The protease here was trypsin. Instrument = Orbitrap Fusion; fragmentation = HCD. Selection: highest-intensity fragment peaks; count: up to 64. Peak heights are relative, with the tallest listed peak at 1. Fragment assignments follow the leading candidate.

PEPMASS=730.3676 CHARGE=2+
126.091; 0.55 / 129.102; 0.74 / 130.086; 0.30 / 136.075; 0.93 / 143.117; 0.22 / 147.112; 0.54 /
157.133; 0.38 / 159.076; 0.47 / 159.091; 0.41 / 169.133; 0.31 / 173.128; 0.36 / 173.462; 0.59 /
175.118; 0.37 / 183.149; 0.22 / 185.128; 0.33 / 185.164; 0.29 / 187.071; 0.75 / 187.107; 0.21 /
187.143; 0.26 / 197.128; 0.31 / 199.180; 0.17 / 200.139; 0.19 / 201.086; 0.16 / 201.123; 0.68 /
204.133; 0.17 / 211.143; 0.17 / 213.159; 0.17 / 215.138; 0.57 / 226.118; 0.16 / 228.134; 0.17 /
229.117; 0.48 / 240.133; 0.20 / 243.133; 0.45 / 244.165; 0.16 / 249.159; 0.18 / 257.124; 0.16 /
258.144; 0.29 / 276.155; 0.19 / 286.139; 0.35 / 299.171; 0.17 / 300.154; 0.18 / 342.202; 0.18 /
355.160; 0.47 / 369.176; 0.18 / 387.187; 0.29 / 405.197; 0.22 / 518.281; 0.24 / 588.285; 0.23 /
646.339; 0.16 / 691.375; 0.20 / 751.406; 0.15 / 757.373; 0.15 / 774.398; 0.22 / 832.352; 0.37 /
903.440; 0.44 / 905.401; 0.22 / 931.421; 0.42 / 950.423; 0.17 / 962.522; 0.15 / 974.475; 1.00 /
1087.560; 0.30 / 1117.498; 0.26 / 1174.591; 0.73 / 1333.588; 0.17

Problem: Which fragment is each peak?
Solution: y1-H2O (129.10); y1-NH3 (130.09); y1 (147.11); a2 (159.08); b2 (187.07); a3 (258.14); y2 (276.16); b3 (286.14); b4-H2O (355.16); y3-H2O (387.19); y3 (405.20); y4 (518.28); y5 (646.34); y6-NH3 (757.37); y6 (774.40); y7 (903.44); y8 (974.48); y9 (1087.56); y10 (1174.59)

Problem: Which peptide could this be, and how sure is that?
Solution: DAVSLAEQQIEEK - 99%

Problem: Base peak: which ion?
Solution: The signal at m/z 974.475 corresponds to y8, namely the last 8 residues (AEQQIEEK), charge 1+.

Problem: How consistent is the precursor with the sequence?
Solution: Expected m/z 730.3674; deviation +0.3 ppm.

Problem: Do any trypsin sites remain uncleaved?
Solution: Missed cleavages: none.